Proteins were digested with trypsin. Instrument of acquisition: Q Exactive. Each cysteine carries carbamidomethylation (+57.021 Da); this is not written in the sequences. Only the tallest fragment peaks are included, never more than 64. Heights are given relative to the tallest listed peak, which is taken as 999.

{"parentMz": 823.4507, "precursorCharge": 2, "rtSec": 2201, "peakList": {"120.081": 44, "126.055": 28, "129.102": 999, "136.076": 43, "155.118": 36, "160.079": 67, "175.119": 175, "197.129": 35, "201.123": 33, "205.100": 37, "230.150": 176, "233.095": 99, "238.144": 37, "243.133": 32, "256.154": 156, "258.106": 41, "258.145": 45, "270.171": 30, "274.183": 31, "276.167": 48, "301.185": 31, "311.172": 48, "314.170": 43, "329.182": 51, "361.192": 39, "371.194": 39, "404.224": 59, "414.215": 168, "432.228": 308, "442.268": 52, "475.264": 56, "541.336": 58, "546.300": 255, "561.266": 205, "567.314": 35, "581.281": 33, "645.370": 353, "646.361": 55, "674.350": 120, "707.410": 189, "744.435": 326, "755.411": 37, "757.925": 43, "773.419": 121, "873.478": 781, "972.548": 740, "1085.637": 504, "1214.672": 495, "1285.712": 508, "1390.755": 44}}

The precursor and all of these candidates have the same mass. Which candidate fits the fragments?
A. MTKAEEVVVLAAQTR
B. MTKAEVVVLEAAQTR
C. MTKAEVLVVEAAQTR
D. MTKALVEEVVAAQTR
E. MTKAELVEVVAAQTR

E

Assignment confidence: 99%
Peak annotations: 873.478: y_8, 972.548: y_9, 1285.712: y_12, 1085.637: y_10, 1214.672: y_11, 645.370: y_6, 744.435: y_7, 432.228: b_4, 546.300: y_5, 561.266: b_5, 707.410: y_13++, 230.150: internal TK, 175.119: y_1, 414.215: b_4-H2O, 773.419: b_7, 674.350: b_6, 233.095: b_2, 404.224: y_3, 475.264: y_4, 646.361: a_6, 442.268: internal KAEL, 329.182: internal KAE, 276.167: y_2, 311.172: internal KAE-H2O, 314.170: internal AEL, 757.925: y_14++, 361.192: b_3, 755.411: b_7-H2O, 205.100: a_2, 243.133: internal EL, 301.185: internal TKA